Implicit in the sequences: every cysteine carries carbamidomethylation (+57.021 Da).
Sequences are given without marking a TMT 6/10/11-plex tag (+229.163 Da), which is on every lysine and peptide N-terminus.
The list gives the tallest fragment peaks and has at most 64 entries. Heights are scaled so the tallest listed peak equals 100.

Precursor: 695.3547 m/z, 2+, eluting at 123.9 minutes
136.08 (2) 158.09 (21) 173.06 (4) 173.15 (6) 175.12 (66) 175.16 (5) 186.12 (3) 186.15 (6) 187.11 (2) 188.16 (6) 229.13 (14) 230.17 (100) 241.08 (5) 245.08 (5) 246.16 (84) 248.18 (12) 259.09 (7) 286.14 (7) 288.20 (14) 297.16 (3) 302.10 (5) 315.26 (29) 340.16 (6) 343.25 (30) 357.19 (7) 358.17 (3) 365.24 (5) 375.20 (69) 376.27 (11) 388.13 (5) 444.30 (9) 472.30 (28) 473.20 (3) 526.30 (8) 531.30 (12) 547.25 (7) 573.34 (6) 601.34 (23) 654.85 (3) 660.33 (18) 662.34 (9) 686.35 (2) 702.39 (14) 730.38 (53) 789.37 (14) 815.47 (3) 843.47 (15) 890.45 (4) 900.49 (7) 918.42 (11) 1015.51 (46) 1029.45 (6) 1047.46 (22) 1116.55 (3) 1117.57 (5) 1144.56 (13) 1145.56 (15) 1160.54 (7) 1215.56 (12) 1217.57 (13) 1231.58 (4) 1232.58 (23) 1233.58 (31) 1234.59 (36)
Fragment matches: y1 +R at 175.12; y2 +A at 246.16; y3 +E at 375.20; y5 +GD at 547.25; y6 +L at 660.33; y7 +E at 789.37; y8 +E at 918.42; y9 +E at 1047.46; b1 +I at 343.25; b2 +E at 472.30; b3 +E at 601.34; b4 +E at 730.38; b5 +L at 843.47; b6 +G at 900.49; b7 +D at 1015.51; b8 +E at 1144.56; y1-NH3 at 158.09; y2-NH3 at 229.13; y3-H2O at 357.19; y3-NH3 at 358.17; y4-NH3 at 473.20; y9-H2O at 1029.45; a1 at 315.26; a2 at 444.30; a3 at 573.34; a4 at 702.39; a5 at 815.47; a8 at 1116.55; p-H2O^2+ at 686.35; int GD at 173.06; int EE-H2O at 241.08; int DE at 245.08; int EE at 259.09; int LGD at 286.14; int GDE at 302.10; int EEE at 388.13; intact tag at 230.17; b8 isotope at 1145.56
Shortlist:
1. IEEELGDEAR (99%)
Modifications: only the fixed ones
Elemental formula: C55[13C]4H97N14[15N]O23
Theoretical neutral mass: 1388.6986 Da
Precursor mass error: -2.7 ppm
Matched intensity: 76%
Bond coverage: 9 of 9
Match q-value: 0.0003
Protein's organism: Homo sapiens
Observed mass: 1388.695 Da
Order not shown by the fragments: none

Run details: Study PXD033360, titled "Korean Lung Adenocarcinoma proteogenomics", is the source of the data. Sample organism: Homo sapiens. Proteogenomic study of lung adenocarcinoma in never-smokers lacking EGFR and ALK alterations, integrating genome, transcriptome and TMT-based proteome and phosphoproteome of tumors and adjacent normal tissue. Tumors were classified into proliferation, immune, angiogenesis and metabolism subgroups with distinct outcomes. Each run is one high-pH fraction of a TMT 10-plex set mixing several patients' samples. The sample: material: lung tissue; clinical group: never-smoker lung adenocarcinoma without EGFR or ALK alteration; extract: tryptic peptides, high-pH reversed-phase fraction, global proteome; fraction: 20. Digest: trypsin. Measured on Q Exactive (HCD).